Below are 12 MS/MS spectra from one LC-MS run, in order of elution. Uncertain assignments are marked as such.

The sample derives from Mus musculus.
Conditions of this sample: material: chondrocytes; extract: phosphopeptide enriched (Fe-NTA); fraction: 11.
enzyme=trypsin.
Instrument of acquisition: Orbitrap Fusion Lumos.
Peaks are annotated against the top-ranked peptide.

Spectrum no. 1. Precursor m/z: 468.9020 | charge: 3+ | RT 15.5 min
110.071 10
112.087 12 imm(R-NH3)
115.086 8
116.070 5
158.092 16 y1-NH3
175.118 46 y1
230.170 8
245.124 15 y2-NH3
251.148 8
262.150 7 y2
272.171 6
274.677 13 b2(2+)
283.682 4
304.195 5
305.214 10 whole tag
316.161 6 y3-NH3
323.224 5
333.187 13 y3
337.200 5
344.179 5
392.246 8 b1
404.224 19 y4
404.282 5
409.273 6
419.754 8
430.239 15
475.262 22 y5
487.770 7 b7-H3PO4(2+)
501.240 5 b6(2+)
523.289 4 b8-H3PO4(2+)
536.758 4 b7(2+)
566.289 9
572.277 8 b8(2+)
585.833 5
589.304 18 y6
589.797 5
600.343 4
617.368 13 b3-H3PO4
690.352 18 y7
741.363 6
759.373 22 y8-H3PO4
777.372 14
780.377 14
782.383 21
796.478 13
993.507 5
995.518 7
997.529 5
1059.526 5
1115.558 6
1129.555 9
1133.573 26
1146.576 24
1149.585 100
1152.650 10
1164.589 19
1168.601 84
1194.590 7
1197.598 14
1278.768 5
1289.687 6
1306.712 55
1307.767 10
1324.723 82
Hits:
- [+304.2071]-SRS[+79.9663]TNAAASR: highly likely, 95%

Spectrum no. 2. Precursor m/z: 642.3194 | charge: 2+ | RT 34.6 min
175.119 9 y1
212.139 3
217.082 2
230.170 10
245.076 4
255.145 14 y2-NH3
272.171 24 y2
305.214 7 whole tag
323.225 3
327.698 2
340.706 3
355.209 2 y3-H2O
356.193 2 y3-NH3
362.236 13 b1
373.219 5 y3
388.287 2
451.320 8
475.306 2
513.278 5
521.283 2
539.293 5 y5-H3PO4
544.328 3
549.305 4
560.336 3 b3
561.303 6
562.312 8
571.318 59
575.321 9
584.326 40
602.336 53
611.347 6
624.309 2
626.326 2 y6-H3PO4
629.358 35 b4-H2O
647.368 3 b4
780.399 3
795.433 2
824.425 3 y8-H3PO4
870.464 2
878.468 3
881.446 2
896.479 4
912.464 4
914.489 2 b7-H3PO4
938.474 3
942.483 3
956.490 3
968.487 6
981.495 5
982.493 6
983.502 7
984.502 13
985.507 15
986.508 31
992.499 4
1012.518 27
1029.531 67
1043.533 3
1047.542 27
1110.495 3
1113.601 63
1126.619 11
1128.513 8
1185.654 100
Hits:
- [+304.2071]-GPTSPS[+79.9663]TPR: highly likely, 85%
- [+304.2071]-GPTS[+79.9663]PSTPR: less likely, 15%
The site of the modification is ambiguous.

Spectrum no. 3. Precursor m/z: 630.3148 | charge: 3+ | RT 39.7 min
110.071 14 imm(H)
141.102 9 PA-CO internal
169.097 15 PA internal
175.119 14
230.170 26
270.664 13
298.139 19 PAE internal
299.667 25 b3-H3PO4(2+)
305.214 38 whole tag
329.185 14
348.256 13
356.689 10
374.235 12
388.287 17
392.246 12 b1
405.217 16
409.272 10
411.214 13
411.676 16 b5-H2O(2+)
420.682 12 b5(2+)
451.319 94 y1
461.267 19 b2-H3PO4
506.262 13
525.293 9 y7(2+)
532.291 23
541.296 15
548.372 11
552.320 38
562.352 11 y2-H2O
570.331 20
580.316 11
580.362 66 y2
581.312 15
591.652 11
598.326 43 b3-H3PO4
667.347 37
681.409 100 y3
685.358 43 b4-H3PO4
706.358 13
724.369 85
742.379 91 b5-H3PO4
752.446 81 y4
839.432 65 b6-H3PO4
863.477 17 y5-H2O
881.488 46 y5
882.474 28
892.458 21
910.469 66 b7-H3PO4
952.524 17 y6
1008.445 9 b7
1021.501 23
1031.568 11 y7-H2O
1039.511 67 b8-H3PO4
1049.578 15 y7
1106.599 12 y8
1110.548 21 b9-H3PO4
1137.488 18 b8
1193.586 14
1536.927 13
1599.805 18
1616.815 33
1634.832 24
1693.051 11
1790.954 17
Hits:
- [+304.2071]-SS[+79.9663]HSGPAEATEK[+304.2071]: highly likely, 90%
- [+304.2071]-S[+79.9663]SHSGPAEATEK[+304.2071]: less likely, 5%
The site of the modification is ambiguous.

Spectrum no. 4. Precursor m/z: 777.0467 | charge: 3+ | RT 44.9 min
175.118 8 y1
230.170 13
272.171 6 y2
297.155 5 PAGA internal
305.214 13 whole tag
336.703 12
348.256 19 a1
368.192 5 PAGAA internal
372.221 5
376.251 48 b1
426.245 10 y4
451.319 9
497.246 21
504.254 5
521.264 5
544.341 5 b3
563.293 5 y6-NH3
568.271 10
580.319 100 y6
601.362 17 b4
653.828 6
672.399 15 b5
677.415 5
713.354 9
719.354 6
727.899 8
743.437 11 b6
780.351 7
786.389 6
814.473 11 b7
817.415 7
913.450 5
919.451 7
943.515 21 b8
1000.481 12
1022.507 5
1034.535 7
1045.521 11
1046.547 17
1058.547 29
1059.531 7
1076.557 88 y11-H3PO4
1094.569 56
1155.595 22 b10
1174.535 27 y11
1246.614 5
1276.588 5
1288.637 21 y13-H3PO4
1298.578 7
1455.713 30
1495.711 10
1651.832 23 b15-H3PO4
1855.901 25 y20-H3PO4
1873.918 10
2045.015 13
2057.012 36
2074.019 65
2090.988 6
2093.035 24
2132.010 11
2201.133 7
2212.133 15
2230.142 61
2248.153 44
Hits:
- [+304.2071]-APAGAAAEPDPSRSS[+79.9663]PGPGPR: more likely than not, 80%
- [+304.2071]-APAGAAAEPDPSRS[+79.9663]SPGPGPR: less likely, 15%
- [+304.2071]-APAGAAAEPDPS[+79.9663]RSSPGPGPR: less likely, 5%
The site of the modification is ambiguous.

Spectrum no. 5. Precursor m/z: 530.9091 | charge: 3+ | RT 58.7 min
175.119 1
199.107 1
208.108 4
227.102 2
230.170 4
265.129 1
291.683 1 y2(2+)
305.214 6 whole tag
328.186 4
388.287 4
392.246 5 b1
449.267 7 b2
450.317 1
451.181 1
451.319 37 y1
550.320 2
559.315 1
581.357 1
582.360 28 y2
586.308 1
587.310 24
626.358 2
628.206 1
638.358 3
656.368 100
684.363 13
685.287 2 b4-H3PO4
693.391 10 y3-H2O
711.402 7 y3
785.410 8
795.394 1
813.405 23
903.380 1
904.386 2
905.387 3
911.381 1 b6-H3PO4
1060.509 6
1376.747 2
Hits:
- [+304.2071]-SGS[+79.9663]S[+79.9663]PEMK[+304.2071]: almost certain, 99%

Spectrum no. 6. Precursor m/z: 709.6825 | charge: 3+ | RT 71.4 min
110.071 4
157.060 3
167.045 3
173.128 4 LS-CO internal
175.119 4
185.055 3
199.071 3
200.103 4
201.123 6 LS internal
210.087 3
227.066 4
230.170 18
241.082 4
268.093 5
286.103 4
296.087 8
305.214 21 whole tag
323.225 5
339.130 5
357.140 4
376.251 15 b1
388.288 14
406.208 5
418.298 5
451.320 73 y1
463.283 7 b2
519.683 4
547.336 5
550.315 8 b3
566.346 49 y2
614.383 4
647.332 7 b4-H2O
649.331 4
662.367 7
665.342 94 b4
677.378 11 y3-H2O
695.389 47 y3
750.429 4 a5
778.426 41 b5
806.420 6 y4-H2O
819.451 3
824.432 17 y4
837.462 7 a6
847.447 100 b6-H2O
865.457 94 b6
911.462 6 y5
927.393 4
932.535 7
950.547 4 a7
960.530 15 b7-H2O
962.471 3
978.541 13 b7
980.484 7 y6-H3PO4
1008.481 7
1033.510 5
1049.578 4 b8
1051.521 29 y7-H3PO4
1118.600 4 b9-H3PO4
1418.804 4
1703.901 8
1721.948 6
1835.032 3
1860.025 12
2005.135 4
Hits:
- [+304.2071]-ASSDLSIAS[+79.9663]SEEDK[+304.2071]: highly likely, 95%

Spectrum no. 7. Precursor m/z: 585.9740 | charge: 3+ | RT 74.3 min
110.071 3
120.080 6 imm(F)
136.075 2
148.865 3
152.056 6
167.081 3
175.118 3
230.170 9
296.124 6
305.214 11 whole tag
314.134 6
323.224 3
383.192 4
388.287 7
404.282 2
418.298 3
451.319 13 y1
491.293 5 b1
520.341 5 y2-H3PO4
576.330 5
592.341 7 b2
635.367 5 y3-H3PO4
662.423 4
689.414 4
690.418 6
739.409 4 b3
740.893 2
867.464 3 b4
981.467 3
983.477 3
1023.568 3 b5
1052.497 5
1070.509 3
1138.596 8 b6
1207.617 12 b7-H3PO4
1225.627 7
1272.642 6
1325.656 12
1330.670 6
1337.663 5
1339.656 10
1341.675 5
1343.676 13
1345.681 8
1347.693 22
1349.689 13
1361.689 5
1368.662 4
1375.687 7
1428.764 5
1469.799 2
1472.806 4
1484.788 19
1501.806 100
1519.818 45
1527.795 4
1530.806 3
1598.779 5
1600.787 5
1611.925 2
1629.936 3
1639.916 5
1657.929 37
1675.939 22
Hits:
- [+304.2071]-WTFQRDS[+79.9663]K[+304.2071]: highly likely, 90%

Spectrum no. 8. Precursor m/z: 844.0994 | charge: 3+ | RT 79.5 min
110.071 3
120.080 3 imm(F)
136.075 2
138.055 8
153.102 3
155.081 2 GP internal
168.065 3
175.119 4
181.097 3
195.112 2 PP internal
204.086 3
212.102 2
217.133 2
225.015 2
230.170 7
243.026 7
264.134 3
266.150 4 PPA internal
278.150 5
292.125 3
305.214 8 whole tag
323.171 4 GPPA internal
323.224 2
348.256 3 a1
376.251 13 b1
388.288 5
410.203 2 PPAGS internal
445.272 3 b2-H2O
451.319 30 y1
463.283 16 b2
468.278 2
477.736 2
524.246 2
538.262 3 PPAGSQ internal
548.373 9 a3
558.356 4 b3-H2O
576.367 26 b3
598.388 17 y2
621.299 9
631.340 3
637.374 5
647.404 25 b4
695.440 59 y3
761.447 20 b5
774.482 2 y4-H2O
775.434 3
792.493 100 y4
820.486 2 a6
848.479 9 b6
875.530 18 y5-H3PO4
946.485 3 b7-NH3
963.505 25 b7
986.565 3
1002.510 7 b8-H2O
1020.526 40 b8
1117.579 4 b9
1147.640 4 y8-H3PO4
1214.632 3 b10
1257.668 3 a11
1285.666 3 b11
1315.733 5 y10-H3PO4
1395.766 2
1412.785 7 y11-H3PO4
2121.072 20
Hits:
- [+304.2071]-ASIANSDGPPAGSQT[+79.9663]PPFK[+304.2071]: highly likely, 95%

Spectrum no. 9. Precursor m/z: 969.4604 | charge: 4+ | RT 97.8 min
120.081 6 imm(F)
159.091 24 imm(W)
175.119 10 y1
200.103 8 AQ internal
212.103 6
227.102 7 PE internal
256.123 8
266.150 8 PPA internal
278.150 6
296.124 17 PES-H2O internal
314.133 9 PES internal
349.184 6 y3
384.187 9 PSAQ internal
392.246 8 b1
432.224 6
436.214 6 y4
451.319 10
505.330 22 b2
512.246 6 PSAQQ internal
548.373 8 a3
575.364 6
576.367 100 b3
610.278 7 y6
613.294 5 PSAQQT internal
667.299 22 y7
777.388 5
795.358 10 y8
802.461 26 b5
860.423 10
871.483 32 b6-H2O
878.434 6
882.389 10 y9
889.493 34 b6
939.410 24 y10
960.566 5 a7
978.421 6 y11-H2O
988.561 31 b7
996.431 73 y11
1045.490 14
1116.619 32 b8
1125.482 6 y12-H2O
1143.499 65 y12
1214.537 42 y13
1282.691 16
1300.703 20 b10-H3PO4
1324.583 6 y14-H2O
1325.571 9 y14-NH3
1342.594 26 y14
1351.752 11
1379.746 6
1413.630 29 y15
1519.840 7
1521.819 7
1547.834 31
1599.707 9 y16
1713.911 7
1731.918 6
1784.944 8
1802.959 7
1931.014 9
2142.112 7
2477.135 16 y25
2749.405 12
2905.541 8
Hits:
- [+304.2071]-SLAPESVQTT[+79.9663]PPAPSAQQTWAQAFGGSQGSSSSSR: more likely than not, 70%
- [+304.2071]-SLAPESVQT[+79.9663]TPPAPSAQQTWAQAFGGSQGSSSSSR: less likely, 20%
- [+304.2071]-SLAPESVQTTPPAPS[+79.9663]AQQTWAQAFGGSQGSSSSSR: less likely, 5%
The site of the modification is ambiguous.

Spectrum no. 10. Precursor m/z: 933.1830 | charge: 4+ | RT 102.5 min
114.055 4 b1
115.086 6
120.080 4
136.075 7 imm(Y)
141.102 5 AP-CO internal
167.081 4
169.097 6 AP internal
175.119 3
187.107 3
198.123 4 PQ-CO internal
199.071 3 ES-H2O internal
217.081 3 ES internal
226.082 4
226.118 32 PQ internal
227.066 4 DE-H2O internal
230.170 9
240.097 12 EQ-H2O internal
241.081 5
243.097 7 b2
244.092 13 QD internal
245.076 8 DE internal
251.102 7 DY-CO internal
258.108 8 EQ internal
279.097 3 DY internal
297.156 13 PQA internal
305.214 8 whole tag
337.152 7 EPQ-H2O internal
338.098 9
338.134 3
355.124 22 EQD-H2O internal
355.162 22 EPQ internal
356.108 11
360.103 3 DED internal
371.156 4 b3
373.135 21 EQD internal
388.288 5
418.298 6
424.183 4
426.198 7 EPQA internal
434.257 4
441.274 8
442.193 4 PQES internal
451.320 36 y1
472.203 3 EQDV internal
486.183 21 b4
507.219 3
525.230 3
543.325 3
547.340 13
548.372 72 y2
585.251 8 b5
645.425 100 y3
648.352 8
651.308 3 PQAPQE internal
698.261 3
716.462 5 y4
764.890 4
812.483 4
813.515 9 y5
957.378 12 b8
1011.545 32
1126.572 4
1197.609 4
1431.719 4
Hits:
- [+42.0106]-AEQDVENELLDYDEDEEPQAPQESTPAPPK[+304.2071]: highly likely, 90%

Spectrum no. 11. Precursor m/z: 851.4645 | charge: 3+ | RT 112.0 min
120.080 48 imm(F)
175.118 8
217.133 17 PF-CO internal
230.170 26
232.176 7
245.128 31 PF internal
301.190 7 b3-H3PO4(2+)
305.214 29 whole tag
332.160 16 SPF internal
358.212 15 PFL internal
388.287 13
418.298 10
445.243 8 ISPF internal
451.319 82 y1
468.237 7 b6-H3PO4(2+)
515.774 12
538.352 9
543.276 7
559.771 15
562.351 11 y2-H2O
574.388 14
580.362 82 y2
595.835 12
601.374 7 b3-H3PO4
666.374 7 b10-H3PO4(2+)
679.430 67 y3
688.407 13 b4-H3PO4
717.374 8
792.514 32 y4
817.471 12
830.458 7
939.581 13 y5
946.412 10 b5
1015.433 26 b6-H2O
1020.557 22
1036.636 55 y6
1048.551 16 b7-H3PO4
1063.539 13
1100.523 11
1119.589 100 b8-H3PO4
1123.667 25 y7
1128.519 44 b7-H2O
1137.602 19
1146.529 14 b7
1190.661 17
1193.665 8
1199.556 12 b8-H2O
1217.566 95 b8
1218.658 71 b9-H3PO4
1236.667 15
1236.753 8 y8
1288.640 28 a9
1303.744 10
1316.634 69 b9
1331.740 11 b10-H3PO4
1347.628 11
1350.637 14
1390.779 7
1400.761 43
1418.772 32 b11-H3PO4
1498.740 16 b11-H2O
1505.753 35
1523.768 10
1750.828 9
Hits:
- [+304.2071]-RAS[+79.9663]SC[+57.0215]SLAVISPFLVEK[+304.2071]: highly likely, 95%

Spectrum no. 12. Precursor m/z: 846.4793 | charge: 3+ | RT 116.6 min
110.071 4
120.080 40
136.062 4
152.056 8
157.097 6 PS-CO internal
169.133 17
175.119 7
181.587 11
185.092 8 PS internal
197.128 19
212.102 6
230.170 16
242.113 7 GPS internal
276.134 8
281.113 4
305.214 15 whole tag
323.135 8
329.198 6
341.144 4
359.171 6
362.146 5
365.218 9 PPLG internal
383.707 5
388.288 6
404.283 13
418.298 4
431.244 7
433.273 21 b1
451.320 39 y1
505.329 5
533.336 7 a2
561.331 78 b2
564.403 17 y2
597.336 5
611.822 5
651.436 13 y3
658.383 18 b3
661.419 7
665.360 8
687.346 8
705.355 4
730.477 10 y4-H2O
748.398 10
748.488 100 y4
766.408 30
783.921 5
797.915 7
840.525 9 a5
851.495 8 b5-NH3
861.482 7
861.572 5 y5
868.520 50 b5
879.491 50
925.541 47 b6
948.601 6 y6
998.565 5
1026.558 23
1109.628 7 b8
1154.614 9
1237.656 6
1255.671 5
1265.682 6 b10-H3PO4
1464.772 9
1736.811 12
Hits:
- [+304.2071]-QQPPLGPSS[+79.9663]SLLSLPSLK[+304.2071]: about even, 50%
- [+304.2071]-QQPPLGPSSS[+79.9663]LLSLPSLK[+304.2071]: about even, 45%
The site of the modification is ambiguous.